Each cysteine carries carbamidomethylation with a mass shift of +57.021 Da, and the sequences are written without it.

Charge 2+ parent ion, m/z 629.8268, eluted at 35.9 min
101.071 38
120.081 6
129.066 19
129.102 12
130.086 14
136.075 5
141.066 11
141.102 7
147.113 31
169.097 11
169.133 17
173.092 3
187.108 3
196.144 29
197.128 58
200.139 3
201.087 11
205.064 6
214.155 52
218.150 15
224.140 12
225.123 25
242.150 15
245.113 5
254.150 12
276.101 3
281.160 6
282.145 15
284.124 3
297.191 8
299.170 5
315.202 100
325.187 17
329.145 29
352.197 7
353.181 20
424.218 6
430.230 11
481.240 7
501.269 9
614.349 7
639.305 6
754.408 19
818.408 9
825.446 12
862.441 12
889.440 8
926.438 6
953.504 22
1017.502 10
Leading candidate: QLGAAGM(+15.99)LADPAK, probability 99%
PTMs: oxidation on M7 | Formula: C53H91N15O18S | Precursor error: +0.3 ppm | Share of listed intensity explained: 71% | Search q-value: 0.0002 | Protein: Glucose-6-phosphate 1-dehydrogenase (zwf, P29686) | Species: Synechococcus elongatus | Precursor neutral mass: 1257.639 Da
Peaks accounted for:
- y3, 315.202
- a2, 214.155
- a1, 101.071
- y1, 147.113
- b2-NH3, 225.123
- y11-CH4SO, 953.504
- b4-NH3, 353.181
- internal GA, 129.066
- y8-CH4SO, 754.408
- y2, 218.150
- b3-NH3, 282.145
- b2, 242.150
- y1-NH3, 130.086
- y1-H2O, 129.102
- y9-CH4SO, 825.446
- b2-H2O, 224.140
- internal PA, 169.097
- y4, 430.230
- y11, 1017.502
- y5, 501.269
- y8, 818.408
- y3-H2O, 297.191
- y9, 889.440
- b6-NH3, 481.240
- internal PA-CO, 141.102
- y6, 614.349
- b4-H2O, 352.197
- b3-H2O, 281.160
- b10-H2O, 926.438
- b5-NH3, 424.218
- internal GM(+15.99), 205.064
- b3, 299.170
- internal ADP, 284.124
- y2-H2O, 200.139
- internal AGM(+15.99), 276.101

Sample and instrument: Biological source: Synechococcus elongatus PCC 7942 = FACHB-805. The study examines how thylakoid membranes and photosynthetic complexes are formed in the cyanobacterium Synechococcus elongatus PCC 7942. Thylakoid biogenesis was modulated by light: cultures were grown 14 days under growth light or high light, then the high-light culture was moved to low light for 5 days. Thylakoid membrane proteomes were compared across these stages by label-free quantification. Conditions of this sample: strain: PCC 7942; material: isolated thylakoid membranes; genotype: wild type; medium: BG11; treatment: growth light (40 µmol photons m-2 s-1); time: 14 days. Proteins were subjected to digestion with trypsin. MS instrument: Q Exactive.